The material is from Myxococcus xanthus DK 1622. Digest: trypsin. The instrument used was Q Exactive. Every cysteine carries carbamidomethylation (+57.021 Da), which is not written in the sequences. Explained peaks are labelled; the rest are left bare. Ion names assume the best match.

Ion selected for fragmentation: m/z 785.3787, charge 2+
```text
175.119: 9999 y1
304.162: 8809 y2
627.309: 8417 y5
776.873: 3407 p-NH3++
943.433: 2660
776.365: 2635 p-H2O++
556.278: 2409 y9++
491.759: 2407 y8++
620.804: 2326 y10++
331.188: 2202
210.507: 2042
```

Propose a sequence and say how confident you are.
#1 ISEEEAQRPPEER	0.99

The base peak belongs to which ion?
The annotation at m/z 175.119 is y1, which stands for the last residue (R), charge 1+.